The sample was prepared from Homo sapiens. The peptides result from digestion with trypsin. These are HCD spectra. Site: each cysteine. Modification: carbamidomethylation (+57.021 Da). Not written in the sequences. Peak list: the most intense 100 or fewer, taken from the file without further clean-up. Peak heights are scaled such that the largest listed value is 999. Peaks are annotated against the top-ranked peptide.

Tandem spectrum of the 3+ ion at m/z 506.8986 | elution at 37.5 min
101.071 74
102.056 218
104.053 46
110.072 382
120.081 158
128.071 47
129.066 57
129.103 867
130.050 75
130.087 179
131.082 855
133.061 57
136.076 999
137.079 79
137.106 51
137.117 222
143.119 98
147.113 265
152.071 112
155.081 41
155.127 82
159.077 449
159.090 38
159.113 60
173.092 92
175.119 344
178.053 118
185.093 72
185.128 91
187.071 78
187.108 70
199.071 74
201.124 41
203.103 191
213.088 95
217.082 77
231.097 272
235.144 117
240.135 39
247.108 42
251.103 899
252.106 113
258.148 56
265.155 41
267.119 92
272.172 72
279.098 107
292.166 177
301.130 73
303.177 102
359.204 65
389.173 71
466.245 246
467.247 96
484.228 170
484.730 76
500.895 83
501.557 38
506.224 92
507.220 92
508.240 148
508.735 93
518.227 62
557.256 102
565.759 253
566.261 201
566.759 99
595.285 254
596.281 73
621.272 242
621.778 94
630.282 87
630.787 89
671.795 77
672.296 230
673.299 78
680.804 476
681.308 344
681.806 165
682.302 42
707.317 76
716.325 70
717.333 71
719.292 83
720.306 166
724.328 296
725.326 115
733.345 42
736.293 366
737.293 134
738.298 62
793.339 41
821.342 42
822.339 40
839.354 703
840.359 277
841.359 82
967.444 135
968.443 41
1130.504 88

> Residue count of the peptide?
12 residues in total.

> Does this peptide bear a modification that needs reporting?
Yes, specifically deamidation on N7.

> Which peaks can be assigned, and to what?
y1 at 175.119, y2 at 303.177, y3 at 466.245, y4 at 595.285, y5 at 724.328, y6 at 839.354, y7 at 967.444, y7 2+ at 484.228, y8 at 1130.504, y8 2+ at 565.759, y9 2+ at 630.282, y10 2+ at 680.804, y11 2+ at 716.325, b2 at 159.077, y6-H2O at 821.342, y9-H2O 2+ at 621.272, y10-H2O 2+ at 671.795, y10-NH3 2+ at 672.296, y11-H2O 2+ at 707.317, a2 at 131.082, parent-H2O 3+ at 500.895, internal AT-H2O at 155.081, internal AT at 173.092, internal TE-CO at 203.103, internal TE-H2O at 213.088, internal TE at 231.097, internal YK at 292.166, Q immonium at 101.071, E immonium at 102.056, Y immonium at 136.076, Y immonium M+1 at 137.079, y3 M+1 at 467.247, y7 2+ M+1 at 484.730, y8 2+ M+1 at 566.261, y8 2+ M+2 at 566.759, y9-H2O 2+ M+1 at 621.778, y9 2+ M+1 at 630.787, y10 2+ M+1 at 681.308, y10 2+ M+2 at 681.806, y10 2+ M+3 at 682.302, y5 M+1 at 725.326, y6-H2O M+1 at 822.339, y6 M+1 at 840.359, y6 M+2 at 841.359, y7 M+1 at 968.443

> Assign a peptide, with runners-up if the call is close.
SATEYKN(+0.98)EEYQR, 99%

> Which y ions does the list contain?
y1, y2, y3, y4, y5, y6, y7, y8, y9, y10 and y11.

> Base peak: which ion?
The signal at m/z 136.076 corresponds to Y immonium, namely the immonium ion of tyrosine.

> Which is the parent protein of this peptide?
YTH domain-containing protein 1 (YTHDC1, Q96MU7), residues 91 to 102.